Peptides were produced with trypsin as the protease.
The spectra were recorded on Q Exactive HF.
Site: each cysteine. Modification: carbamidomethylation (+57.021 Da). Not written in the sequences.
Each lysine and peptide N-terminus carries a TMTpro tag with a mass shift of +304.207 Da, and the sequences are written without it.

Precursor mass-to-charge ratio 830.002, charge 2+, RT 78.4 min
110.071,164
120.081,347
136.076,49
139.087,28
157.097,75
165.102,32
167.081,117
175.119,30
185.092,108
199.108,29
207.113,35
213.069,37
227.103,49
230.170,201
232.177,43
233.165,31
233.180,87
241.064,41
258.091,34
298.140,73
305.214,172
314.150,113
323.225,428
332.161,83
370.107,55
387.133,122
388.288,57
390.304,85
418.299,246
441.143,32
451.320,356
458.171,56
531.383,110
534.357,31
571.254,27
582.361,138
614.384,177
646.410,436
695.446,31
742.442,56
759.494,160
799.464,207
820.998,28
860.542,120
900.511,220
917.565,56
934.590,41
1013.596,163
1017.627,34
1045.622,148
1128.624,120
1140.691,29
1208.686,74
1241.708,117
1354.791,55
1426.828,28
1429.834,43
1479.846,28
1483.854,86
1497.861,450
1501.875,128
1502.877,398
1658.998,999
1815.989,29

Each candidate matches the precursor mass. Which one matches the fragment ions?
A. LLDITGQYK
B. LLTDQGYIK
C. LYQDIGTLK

Answer: A
b and y ions matched: 16 for A, 6 for B and 4 for C.

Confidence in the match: confident, 99%
Peak assignments: [(451.320, "y1"), (614.384, "y2"), (742.442, "y3"), (799.464, "y4"), (900.511, "y5"), (1013.596, "y6"), (1128.624, "y7"), (1241.708, "y8"), (418.299, "b1"), (531.383, "b2"), (646.410, "b3"), (759.494, "b4"), (860.542, "b5"), (917.565, "b6"), (1045.622, "b7"), (1208.686, "b8"), (390.304, "a1"), (1017.627, "a7"), (820.998, "prec-H2O²⁺"), (1658.998, "prec"), (136.076, "Imm-Y"), (305.214, "intact tag")]